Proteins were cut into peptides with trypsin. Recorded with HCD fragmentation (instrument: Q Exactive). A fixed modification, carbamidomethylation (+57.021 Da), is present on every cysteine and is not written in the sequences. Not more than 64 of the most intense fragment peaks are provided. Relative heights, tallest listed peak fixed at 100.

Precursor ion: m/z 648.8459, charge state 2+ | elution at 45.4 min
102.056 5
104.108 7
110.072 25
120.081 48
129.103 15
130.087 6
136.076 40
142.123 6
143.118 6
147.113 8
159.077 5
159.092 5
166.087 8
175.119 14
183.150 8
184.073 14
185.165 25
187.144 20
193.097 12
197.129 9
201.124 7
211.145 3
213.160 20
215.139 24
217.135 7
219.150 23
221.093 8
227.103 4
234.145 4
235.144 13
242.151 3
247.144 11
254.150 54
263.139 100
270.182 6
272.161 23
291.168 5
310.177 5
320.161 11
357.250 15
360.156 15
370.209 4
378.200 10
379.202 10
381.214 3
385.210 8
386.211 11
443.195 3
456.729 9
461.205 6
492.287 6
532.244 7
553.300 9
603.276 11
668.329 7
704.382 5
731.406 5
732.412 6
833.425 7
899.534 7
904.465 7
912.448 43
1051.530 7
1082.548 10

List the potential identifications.
ITGLPFDTAAYK
Certainty: 99%
Other possibilities: none

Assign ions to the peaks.
120.081 Imm-F, 129.103 y1-H2O, 130.087 y1-NH3, 136.076 Imm-Y, 147.113 y1, 187.144 a2, 197.129 b2-H2O, 215.139 b2, 254.150 b3-H2O, 272.161 b3, 310.177 y2, 360.156 internal-PFD, 381.214 y3, 456.729 y8^2+, 461.205 internal-PFDT, 532.244 internal-PFDTA, 553.300 y5, 603.276 internal-PFDTAA, 668.329 y6, 912.448 y8, 1082.548 y10